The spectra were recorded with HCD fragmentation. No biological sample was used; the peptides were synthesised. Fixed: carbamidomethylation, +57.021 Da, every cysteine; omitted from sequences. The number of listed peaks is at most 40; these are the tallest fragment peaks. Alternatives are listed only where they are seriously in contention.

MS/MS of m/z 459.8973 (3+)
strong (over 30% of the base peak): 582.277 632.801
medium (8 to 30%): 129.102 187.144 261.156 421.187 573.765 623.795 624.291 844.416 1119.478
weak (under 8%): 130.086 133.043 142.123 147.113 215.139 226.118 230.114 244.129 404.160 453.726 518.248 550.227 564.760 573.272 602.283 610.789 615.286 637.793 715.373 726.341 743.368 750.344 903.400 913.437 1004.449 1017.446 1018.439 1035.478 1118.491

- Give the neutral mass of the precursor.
  Evaluating 3 × (m/z − 1.00728) gives 1376.670 Da.

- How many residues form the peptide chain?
  Residue count: 11.

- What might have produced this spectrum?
  ITQERSLECNK, probability 99%

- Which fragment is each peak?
  y10²⁺ 632.801
y9²⁺ 582.277
y1-H2O 129.102
y9-NH3²⁺ 573.765
a2 187.144
y10-NH3²⁺ 624.291
y3 421.187
y2 261.156
y10-H2O²⁺ 623.795
y8²⁺ 518.248
y1 147.113
b2 215.139
b6 715.373
y9-H2O²⁺ 573.272
internal-TQ 230.114
y2-NH3 244.129
y1-NH3 130.086
y4 550.227
y3-NH3 404.160
Imm-C(cam) 133.043
y7²⁺ 453.726
y6 750.344

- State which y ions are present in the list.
  y1, y2, y3, y4, y6, y7, y8, y9 and y10.